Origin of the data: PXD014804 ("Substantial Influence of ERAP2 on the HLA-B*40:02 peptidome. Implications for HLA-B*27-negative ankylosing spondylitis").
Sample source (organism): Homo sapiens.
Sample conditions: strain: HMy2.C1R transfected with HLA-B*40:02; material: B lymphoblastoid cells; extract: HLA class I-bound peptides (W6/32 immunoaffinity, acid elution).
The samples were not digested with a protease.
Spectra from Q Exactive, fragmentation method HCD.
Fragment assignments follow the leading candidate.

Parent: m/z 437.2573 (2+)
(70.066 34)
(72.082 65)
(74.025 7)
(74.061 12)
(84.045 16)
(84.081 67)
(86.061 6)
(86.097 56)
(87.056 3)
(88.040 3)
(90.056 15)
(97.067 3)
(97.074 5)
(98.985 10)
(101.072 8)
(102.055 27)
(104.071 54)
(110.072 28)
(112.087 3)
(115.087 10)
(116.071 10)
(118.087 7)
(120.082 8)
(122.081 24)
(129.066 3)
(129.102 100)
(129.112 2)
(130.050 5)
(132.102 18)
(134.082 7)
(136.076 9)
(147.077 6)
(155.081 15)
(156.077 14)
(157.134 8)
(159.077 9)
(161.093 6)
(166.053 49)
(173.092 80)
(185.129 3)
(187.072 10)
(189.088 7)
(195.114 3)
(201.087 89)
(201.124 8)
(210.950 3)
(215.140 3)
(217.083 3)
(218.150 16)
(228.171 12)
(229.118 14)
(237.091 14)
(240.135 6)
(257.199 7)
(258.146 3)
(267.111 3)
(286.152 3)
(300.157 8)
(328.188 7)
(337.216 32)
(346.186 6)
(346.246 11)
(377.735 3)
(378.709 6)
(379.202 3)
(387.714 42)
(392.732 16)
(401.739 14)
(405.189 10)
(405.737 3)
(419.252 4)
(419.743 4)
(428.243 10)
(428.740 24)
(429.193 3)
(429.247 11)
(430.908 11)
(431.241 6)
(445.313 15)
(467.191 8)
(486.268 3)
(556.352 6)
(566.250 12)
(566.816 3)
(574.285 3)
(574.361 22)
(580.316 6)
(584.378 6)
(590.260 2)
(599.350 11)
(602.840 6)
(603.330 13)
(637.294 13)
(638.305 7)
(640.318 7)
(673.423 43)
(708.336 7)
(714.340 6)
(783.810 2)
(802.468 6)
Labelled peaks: immonium V at 72.082, immonium E-H2O at 84.045, immonium K-NH3 at 84.081, y1 at 90.056, immonium E at 102.055, a2 at 173.092, b2 at 201.087, y2-NH3 at 201.124, y2 at 218.150, b3 at 300.157, VEV internal at 328.188, y6^2 at 337.216, y3 at 346.246, b7^2 at 392.732, y7^2 at 401.739, p-NH3^2 at 428.740, b4 at 429.193, y4 at 445.313, y5-H2O at 556.352, y5 at 574.361, y6 at 673.423, y7 at 802.468
Top candidate: AEVEVKKA (prob. 99%)
Mods: none
Chemical formula: C38H68N10O13
Calculated mass: 872.4967 Da
Error: +3.8 ppm
Matched intensity: 40%
Bond coverage: 7 of 7
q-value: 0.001
Protein match: Intermembrane lipid transfer protein VPS13A (VPS13A, Q96RL7)
Location: 405-412
Precursor neutral mass: 872.500 Da
Residues whose order the peaks leave open: none